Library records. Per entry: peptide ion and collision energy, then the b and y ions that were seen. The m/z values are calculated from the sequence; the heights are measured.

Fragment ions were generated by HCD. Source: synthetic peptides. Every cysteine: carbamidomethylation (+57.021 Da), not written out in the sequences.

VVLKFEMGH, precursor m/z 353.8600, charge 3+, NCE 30
156.077	89	y1
199.144	12	b2
213.098	58	y2
344.139	54	y3
374.676	43	y6++
431.218	16	y7++
473.181	21	y4
480.752	4	y8++
620.250	100	y5
748.345	35	y6
861.429	6	y7

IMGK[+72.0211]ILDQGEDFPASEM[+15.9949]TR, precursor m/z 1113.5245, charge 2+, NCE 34
175.119	56	y1
245.132	26	b2
302.153	10	b3
423.202	9	y3
502.269	100	b4
615.353	23	b5
639.277	24	y5
807.367	78	y7
954.435	48	y8
1069.462	12	y9
1255.526	30	y11
1383.584	19	y12
1498.611	27	y13
1611.696	24	y14

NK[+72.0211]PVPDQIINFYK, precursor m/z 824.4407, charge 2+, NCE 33
147.113	6	y1
310.176	6	y2
315.166	87	b2
412.219	13	b3
457.245	5	y3
511.287	4	b4
569.301	16	y9++
571.287	20	y4
618.835	1	y10++
667.361	2	y11++
684.372	18	y5
723.367	2	b6
751.388	1	b12++
797.456	6	y6
851.426	1	b7
925.514	11	y7
964.510	1	b8
1040.541	6	y8
1137.594	100	y9
1236.662	5	y10
1333.715	72	y11